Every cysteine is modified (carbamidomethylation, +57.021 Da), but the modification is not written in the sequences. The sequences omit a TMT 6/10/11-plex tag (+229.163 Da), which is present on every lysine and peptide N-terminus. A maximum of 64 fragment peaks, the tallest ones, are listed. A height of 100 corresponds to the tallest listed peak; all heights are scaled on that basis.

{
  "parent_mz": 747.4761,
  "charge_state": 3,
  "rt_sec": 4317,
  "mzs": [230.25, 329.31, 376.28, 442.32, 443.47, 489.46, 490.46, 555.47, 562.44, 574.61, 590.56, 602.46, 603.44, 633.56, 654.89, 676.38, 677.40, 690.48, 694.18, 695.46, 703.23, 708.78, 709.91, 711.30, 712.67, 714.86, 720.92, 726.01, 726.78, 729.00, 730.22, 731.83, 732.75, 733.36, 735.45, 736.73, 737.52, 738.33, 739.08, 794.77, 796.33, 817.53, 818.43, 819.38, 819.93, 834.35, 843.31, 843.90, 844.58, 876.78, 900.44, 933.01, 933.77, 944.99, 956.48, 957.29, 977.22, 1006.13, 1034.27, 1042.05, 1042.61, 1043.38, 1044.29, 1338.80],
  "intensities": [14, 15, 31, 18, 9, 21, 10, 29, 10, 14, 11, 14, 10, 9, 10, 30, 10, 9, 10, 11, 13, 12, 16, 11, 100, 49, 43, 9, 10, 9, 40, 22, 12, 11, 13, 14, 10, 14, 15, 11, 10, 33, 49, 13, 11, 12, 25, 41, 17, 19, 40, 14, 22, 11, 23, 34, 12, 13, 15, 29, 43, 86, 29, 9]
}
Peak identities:
- y1, 376.28
- y2, 489.46
- y3, 602.46
- y4, 730.22
- y5, 817.53
- y8^2+, 709.91
- y11^2+, 843.90
- y12^2+, 900.44
- y13^2+, 956.48
- b1, 329.31
- b2, 442.32
- b3, 555.47
- b7^2+, 590.56
- b8^2+, 654.89
- b9^2+, 712.67
- b11^2+, 819.93
- b12^2+, 876.78
- b13^2+, 933.01
Hits:
  VILPGLKEDSQILK: 0.99
PTMs: only the fixed ones
Calculated mass: 2239.4124 Da
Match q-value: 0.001
Organism: Mus musculus
Precursor neutral mass: 2239.406 Da
Residues whose order the peaks leave open: P4-L6

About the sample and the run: Taxonomy: Mus musculus. Sample conditions: strain: embryonic stem cells; material: cells; extract: CAPTURE2.0 biotin pull-down (biotinylated dCas9 with MIR-targeting sgRNAs). Digestion protease: trypsin. Tandem mass spectra were obtained on Orbitrap Eclipse by means of CID fragmentation. Fragment masses are of low resolution, good to about 0.5 m/z.